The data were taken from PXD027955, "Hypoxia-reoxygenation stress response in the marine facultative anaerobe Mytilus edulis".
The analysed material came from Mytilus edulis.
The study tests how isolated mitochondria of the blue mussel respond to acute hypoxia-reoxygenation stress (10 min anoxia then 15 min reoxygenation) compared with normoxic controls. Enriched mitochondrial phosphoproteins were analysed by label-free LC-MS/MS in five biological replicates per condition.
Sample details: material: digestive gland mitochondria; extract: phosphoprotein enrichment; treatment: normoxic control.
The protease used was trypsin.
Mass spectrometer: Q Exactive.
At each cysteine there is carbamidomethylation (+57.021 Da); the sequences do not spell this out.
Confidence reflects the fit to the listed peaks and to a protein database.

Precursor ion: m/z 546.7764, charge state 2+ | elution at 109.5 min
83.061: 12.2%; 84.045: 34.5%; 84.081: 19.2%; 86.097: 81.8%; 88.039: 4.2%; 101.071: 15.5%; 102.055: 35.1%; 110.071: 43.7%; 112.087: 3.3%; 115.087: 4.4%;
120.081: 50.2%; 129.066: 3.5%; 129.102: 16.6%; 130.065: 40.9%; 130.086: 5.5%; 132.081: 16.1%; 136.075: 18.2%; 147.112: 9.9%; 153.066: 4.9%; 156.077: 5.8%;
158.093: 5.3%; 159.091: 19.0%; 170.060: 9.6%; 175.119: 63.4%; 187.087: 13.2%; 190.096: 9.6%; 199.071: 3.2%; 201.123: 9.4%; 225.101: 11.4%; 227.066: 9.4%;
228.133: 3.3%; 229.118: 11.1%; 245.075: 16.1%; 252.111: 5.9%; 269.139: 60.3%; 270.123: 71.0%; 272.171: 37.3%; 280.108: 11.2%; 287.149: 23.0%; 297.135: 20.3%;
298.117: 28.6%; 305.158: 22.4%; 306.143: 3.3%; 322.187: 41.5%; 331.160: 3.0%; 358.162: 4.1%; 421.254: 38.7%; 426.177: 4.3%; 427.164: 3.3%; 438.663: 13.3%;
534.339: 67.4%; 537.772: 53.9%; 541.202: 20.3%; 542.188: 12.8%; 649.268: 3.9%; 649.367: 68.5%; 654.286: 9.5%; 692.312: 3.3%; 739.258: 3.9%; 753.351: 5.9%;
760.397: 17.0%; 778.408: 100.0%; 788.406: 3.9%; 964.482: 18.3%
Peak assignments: y1 +R (175.119); y2 +F (322.187); y3 +V (421.254); y4 +L (534.339); y5 +D (649.367); y6 +E (778.408); y7 +W (964.482); y1-17 (158.093); y2-17 (305.158); y6-18 (760.397); b2-18 (297.135); b2-17 (298.117); b3-18 (426.177); b3-17 (427.164); b4-18 (541.202); b4-17 (542.188); b5-18 (654.286); b6-18 (753.351); a1 (101.071); a2 (287.149); precursor-18(2+) (537.772); DL-28 internal (201.123); ED-18 internal (227.066); DL internal (229.118); ED internal (245.075); EDL internal (358.162); imm(E-18) (84.045); imm(L/I) (86.097); imm(D) (88.039); imm(E) (102.055); imm(R-17) (112.087); imm(F) (120.081); imm(W) (159.091)
Best candidate: QWEDLVFR [firm]
Modifications: none
Chemical formula: C51H73N13O14
Theoretical neutral mass: 1091.5400 Da
From protein: SLK (MEDL_49682, A0A8S3U181)
Location: 1135-1142
Species: Mytilus edulis